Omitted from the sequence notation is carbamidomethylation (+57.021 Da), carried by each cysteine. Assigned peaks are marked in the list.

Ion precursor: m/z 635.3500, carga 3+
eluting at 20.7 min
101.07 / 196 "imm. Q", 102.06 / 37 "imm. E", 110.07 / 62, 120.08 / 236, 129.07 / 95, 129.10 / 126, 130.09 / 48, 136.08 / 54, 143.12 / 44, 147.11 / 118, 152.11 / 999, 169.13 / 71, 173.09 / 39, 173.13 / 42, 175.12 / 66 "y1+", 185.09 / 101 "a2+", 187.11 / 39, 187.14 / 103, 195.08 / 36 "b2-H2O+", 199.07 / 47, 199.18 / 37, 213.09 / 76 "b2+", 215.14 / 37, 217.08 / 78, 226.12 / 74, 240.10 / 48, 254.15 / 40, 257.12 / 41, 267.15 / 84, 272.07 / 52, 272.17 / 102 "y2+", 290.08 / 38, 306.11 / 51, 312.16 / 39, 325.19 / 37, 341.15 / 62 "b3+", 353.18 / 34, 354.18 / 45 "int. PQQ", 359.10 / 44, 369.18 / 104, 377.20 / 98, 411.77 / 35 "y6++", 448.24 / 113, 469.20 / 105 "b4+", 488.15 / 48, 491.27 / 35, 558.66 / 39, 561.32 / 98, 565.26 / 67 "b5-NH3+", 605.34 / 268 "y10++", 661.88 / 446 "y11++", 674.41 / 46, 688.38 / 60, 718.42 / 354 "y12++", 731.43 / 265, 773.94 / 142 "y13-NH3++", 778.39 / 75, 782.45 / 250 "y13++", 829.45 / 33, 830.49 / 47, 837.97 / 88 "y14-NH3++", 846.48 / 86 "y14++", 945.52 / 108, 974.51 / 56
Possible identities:
* DPQQIISGNEK[+68.0262]VVRPR, secure
Formula: C82H138N26O26 | Calculated mass: 1903.0276 Da | Precursor error: +0.3 ppm | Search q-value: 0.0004 | Organism: Escherichia coli

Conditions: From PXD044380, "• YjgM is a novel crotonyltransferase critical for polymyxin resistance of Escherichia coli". The sample under study is from Escherichia coli. Sample conditions: material: whole-cell protein; genotype: wild type; extract: crotonyl-lysine peptide enrichment. The proteins were cleaved with trypsin. Tandem mass spectra were obtained on Q Exactive by means of HCD fragmentation.